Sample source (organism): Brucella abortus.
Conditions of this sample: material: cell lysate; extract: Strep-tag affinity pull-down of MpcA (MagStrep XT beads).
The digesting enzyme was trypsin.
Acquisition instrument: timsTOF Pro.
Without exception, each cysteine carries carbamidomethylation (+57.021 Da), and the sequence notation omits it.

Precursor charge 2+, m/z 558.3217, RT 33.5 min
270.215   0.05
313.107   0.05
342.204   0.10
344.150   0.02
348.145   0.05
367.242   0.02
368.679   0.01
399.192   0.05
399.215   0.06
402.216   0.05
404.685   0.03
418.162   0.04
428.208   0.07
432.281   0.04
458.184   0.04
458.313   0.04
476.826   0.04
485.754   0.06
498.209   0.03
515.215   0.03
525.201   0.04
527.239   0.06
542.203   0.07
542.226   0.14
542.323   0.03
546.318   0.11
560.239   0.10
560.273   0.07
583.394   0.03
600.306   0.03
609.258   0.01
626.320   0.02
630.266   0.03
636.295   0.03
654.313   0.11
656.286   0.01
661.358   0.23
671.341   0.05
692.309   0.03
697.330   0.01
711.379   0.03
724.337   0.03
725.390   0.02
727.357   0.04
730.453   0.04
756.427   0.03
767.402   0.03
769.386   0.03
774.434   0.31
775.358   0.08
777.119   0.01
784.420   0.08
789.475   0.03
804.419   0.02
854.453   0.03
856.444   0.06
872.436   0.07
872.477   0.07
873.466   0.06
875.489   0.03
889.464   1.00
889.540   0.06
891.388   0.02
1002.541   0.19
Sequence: LLDIDNTIAK (prob. 0.99)
PTMs: none
Formula: C49H86N12O17
Precursor mass error: +4.9 ppm
Share of listed intensity explained: 48%
Source protein: Orotidine 5'-phosphate decarboxylase (pyrF, Q57AD4)
Position in protein: 70-79
Protein's organism: Brucella abortus
Order not shown by the fragments: T7-K10
Peak identities: 889.464 y(8); 774.434 y(7); 661.358 y(6); 1002.541 y(9); 546.318 y(5); 342.204 b(3); 872.436 y(8)-NH3; 432.281 y(4); 458.184 internal DIDN; 756.427 y(7)-H2O; 767.402 b(7)-H2O